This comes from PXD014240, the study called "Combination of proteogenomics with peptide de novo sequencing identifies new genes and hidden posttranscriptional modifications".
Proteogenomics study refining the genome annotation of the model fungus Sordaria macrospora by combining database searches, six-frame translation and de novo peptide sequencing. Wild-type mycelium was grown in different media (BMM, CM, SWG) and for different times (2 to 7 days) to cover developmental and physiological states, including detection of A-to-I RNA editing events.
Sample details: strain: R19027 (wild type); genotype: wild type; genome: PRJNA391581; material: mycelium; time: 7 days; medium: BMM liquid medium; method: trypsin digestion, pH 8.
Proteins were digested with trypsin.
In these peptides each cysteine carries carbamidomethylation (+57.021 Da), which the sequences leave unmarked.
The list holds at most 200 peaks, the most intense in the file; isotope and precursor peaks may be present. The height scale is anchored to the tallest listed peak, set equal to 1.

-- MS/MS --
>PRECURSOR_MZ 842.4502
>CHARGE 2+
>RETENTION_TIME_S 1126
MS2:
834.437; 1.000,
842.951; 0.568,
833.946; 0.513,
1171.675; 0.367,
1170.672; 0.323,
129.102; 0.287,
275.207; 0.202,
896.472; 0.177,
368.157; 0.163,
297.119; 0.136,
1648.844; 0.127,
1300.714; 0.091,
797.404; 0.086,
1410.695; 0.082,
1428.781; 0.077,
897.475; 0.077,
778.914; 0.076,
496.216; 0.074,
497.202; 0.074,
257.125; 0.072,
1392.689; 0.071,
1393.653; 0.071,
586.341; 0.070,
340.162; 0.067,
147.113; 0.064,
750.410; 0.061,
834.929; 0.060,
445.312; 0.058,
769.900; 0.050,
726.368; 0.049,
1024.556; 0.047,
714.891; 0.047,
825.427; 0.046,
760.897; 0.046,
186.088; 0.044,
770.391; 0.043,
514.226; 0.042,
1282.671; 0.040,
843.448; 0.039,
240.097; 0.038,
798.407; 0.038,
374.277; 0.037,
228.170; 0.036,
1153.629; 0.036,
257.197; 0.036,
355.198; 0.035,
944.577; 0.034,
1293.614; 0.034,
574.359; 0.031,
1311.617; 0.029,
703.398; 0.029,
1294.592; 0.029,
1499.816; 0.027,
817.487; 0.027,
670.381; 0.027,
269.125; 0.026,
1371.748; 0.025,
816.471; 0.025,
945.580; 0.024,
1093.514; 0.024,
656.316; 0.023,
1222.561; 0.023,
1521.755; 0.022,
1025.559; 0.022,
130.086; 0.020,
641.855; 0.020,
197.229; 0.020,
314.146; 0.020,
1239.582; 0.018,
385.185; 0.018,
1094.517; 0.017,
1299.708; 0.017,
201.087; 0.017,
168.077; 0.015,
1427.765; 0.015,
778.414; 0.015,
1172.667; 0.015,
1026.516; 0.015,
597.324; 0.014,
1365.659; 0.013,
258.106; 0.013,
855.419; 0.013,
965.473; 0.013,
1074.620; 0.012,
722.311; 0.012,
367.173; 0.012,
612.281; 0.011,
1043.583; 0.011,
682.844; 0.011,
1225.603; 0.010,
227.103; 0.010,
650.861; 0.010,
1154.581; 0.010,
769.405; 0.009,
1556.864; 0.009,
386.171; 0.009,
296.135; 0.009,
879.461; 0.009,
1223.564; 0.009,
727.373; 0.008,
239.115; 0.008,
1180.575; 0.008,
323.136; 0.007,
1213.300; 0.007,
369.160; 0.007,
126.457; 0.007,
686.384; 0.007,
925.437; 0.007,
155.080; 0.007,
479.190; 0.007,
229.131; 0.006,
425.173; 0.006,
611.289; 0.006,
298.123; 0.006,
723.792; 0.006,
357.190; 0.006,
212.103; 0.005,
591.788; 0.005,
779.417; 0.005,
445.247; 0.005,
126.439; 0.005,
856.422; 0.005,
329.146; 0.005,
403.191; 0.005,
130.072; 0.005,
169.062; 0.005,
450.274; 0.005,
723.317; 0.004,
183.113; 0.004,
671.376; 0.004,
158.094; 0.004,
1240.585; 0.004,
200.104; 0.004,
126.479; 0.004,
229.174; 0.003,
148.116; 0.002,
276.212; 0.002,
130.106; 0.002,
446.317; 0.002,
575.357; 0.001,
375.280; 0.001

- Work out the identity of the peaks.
  y1 +K at 147.11, y2 +K at 275.21, y3 +V at 374.28, y4 +A at 445.31, y5 +E at 574.36, y6 +E at 703.40, y7 +L at 816.47, y8 +K at 944.58, y10 +PE at 1170.67, y11 +E at 1299.71, y13 +GA at 1427.77, y15²⁺ +GA at 778.41, b2 +QG at 186.09, b3 +A at 257.13, b4 +G at 314.15, b5 +A at 385.19, b6 +E at 514.23, b12 at 1239.58, b15²⁺ +AVK at 769.41, y1-H2O at 129.10, y1-NH3 at 130.09, y2-H2O at 257.20, y11-NH3 at 1282.67, y11-NH3²⁺ at 641.86, y15-NH3²⁺ at 769.90, b2-H2O at 168.08, b2-NH3 at 169.06, b3-H2O at 239.12, b3-NH3 at 240.10, b4-H2O at 296.14, b4-NH3 at 297.12, b5-H2O at 367.17, b5-NH3 at 368.16, b6-H2O at 496.22, b6-NH3 at 497.20, b8-H2O at 722.31, b11-NH3 at 1093.51, b12-NH3 at 1222.56, a2 at 158.09, a3 at 229.13, a5 at 357.19, precursor-NH3²⁺ at 833.95, internal AGA at 200.10, internal AE at 201.09, internal EP at 227.10, internal VK at 228.17, internal GAE at 258.11, internal AGAE at 329.15, internal PEK at 355.20, internal PEKLE at 597.32, internal PEKLEE at 726.37, y1-H2O isotope at 130.11, y1 isotope at 148.12, internal VK isotope at 229.17, y2 isotope at 276.21, b4-NH3 isotope at 298.12, b5-NH3 isotope at 369.16, y3 isotope at 375.28, y4 isotope at 446.32, y5 isotope at 575.36, b8-H2O isotope at 723.32, internal PEKLEE isotope at 727.37, y8 isotope at 945.58, b11-NH3 isotope at 1094.52, y10 isotope at 1171.68, b12-NH3 isotope at 1223.56, b12 isotope at 1240.59

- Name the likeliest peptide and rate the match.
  {"QGAGAEPEKLEEAVKK": 0.99}

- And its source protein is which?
  Alanine--tRNA ligase (ALA1, A0A8S8ZG11), residues 1073 to 1088.

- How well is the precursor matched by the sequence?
  Compared with the calculated m/z (842.4492), the error amounts to +1.1 ppm.